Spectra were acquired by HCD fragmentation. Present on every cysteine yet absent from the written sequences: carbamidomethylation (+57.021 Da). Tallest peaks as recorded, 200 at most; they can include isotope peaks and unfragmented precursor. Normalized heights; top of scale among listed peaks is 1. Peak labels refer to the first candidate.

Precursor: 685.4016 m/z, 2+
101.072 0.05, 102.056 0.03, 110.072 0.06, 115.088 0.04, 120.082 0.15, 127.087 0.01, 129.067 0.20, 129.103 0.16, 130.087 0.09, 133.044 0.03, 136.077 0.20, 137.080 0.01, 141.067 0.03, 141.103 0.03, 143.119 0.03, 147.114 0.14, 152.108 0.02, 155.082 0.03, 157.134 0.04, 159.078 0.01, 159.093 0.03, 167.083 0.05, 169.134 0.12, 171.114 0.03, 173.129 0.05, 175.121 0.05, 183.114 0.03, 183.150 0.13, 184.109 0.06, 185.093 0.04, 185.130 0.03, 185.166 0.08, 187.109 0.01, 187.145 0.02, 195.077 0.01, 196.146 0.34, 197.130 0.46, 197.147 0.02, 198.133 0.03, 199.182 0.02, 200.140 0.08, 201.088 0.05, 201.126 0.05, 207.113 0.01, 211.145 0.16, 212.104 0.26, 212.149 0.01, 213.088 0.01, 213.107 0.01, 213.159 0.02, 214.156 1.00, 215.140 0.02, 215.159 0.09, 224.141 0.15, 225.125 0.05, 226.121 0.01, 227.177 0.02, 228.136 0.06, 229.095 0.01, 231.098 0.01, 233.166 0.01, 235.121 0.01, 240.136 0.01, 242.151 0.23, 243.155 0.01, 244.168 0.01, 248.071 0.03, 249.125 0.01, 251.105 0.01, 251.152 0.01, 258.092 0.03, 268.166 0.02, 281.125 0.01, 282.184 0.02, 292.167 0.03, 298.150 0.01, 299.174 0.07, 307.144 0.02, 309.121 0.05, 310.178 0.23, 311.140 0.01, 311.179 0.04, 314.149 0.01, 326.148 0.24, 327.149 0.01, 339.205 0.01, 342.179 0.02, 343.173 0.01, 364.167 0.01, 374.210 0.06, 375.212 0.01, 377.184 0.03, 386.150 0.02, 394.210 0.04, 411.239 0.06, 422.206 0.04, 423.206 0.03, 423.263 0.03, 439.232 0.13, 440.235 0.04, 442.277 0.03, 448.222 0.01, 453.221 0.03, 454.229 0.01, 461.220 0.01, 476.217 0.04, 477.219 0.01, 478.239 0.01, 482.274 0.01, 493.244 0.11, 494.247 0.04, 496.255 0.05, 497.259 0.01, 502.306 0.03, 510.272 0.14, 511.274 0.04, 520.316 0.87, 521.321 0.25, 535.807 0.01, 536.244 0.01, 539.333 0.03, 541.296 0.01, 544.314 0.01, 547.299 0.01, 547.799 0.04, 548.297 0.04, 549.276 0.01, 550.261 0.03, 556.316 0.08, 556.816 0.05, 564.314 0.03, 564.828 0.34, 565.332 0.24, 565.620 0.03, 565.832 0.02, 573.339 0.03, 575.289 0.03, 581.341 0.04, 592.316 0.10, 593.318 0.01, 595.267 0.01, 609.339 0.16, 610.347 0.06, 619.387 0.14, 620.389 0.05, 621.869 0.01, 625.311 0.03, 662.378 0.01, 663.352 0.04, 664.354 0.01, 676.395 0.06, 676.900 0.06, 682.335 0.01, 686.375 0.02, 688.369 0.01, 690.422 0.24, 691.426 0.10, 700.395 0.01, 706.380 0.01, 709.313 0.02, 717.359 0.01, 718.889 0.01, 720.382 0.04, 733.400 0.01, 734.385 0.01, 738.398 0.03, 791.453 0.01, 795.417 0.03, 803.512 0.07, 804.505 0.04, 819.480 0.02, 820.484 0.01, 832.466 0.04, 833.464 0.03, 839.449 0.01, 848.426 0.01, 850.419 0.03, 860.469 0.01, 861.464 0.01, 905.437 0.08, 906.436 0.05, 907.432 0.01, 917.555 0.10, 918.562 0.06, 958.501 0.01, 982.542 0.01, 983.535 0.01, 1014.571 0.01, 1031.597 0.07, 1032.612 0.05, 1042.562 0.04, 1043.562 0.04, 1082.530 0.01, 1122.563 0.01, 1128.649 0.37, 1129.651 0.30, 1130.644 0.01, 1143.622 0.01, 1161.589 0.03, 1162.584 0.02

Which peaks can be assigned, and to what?
a2+ = 214.156, y4+ = 520.316, internal VP = 197.130, y10+ = 1128.649, y10++ = 564.828, y10+ M+1 = 1129.651, internal PN = 212.104, y4+ M+1 = 521.321, y6+ = 690.422, y10++ M+1 = 565.332, internal PNN = 326.148, b2+ = 242.151, y2+ = 310.178, immonium Y = 136.077, y1-H2O+ = 129.103, internal PNNLAV = 609.339, internal IP = 211.145, b2-H2O+ = 224.141, internal PNNLA = 510.272, y1+ = 147.114, y5+ = 619.387, internal IP-CO = 183.150, internal IPNN = 439.232, internal VP-CO = 169.134, y8+ = 917.555, y6+ M+1 = 691.426, a2+ M+1 = 215.159, y1-NH3+ = 130.087, y10-NH3++ = 556.316, internal NL-CO = 200.140, y9+ = 1031.597, internal NLA = 299.174, y7+ = 803.512, precursor-H2O++ M+1 = 676.900, precursor-H2O++ = 676.395, y8+ M+1 = 918.562, internal NL = 228.136, internal PN-CO = 184.109, internal PNNLAV M+1 = 610.347, internal PLY = 374.210, y10-NH3++ M+1 = 556.816, b2-NH3+ = 225.125, a1+ = 101.072, y5+ M+1 = 620.389, b8-H2O+ = 832.466, y2+ M+1 = 311.179, internal LA-CO = 157.134, internal PNNLA M+1 = 511.274, b6-NH3+ = 663.352, internal IPNN M+1 = 440.235, internal AV-CO = 143.119, b8-H2O+ M+1 = 833.464, internal LA = 185.130, y2-H2O+ = 292.167, internal AV = 171.114, y3+ = 423.263, internal VP M+1 = 198.133, b5-NH3+ = 550.261, y4-H2O+ = 502.306, internal AVP = 268.166, internal NNL = 342.179, y10++ M+2 = 565.832, internal NN = 229.095, internal PN M+1 = 213.107, b7-H2O+ = 733.400, b2+ M+1 = 243.155, internal IP M+1 = 212.149, internal PNN M+1 = 327.149, b3+ = 339.205, b7-NH3+ = 734.385, internal PLY M+1 = 375.212, y9-NH3+ = 1014.571, b5-H2O+ = 549.276, b6-NH3+ M+1 = 664.354, immonium Y M+1 = 137.080

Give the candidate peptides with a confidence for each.
QIPNNLAVPLYK (confidence 99%)

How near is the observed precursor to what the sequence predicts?
The m/z calculates to 685.3955, so the error is +8.8 ppm.

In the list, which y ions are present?
y1, y2, y3, y4, y5, y6, y7, y8, y9 and y10.

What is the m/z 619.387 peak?
The peak at m/z 619.387 is the ion y5+, which here means the last 5 residues (VPLYK), charge 1+.